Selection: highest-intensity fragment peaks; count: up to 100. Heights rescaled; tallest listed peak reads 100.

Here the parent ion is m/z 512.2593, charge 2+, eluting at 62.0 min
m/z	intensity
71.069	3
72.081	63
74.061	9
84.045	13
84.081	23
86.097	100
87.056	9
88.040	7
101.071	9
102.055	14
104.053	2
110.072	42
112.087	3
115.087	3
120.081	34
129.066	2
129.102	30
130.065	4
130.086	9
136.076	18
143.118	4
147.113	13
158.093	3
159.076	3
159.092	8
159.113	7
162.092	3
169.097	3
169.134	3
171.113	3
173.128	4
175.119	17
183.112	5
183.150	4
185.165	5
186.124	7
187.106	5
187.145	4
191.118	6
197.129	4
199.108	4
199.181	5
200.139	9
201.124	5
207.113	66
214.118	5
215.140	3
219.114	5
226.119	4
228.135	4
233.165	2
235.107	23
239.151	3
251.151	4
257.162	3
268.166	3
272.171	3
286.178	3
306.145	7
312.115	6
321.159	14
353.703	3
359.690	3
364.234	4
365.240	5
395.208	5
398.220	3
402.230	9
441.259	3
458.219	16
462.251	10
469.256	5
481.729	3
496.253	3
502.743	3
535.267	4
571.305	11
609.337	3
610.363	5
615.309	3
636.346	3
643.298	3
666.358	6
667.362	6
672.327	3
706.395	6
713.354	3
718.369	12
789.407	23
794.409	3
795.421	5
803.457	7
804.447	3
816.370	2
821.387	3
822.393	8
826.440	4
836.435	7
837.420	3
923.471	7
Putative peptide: SFAFLHC(+71.04)K (99%)
PTMs: propionamide on C7
Elemental formula: C48H70N12O11S
Calculated monoisotopic mass: 1022.5008 Da
Mass error: +3.2 ppm
Cleavages seen: 6 of 7
Protein match: Transcription elongation factor SPT5 (SUPT5H, O00267)
Neutral mass: 1022.504 Da
Peak assignments: 147.11 [y1+], 321.16 [y2+], 458.22 [y3+], 571.31 [y4+], 718.37 [y5+], 359.69 [y5++], 789.41 [y6+], 395.21 [y6++], 235.11 [b2+], 306.15 [b3+], 129.10 [y1-H2O+], 130.09 [y1-NH3+], 207.11 [a2+], 191.12 [int. FA-CO], 219.11 [int. FA], 251.15 [int. LH], 312.12 [int. HC(+71.04)], 398.22 [int. FLH], 469.26 [int. AFLH], 84.08 [immonium K-NH3], 86.10 [immonium L/I], 110.07 [immonium H], 120.08 [immonium F]

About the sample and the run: The sample was taken from Homo sapiens. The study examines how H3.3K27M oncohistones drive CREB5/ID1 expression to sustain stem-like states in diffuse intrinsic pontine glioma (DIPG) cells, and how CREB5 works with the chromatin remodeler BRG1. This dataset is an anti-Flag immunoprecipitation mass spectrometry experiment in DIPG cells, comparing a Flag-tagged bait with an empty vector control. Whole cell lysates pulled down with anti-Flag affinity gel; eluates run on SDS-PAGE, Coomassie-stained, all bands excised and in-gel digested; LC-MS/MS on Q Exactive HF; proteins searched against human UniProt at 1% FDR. Proteins were digested with trypsin. Note that the data were acquired on Q Exactive HF with HCD fragmentation.